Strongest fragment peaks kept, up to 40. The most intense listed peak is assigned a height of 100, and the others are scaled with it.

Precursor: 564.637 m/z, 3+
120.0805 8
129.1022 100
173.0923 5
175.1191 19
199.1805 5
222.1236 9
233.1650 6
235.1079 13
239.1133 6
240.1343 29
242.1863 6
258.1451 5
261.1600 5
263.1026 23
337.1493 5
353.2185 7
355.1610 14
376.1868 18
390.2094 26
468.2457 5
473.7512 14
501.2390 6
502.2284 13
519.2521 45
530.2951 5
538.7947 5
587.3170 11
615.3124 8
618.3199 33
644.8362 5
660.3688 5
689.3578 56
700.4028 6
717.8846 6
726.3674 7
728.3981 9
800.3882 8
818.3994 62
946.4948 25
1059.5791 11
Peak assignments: 818.3994 is y7 | 689.3578 is y6 | 519.2521 is y4 | 618.3199 is y5 | 240.1343 is b2-H2O | 390.2094 is y3 | 946.4948 is y8 | 263.1026 is int DF | 175.1191 is y1 | 376.1868 is int DFL | 355.1610 is b3-H2O | 473.7512 is y8 2+ | 502.2284 is b4-H2O | 235.1079 is int DF-CO | 1059.5791 is y9 | 728.3981 is b6-H2O | 800.3882 is y7-H2O | 120.0805 is immonium F | 615.3124 is b5-H2O | 242.1863 is int LK | 233.1650 is int FL-CO | 501.2390 is y4-H2O | 717.8846 is y12 2+ | 530.2951 is y9 2+ | 660.3688 is y11 2+ | 261.1600 is int FL | 258.1451 is b2
Interpretation: EKDFLLKEAVESQR (99%)
Modifications: none | Backbone bonds with an ion: 10 of 13 | Protein match: Alpha-taxilin (TXLNA, P40222)

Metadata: The sample derives from Homo sapiens. Sample details: clinical group: histologically normal; time: fetal; material: ovary; extract: basic reversed-phase peptide fractionation; method: basic reversed-phase fractionation, LTQ Orbitrap Elite; fraction: 03. Protein cleavage by trypsin. Dissociation method: HCD.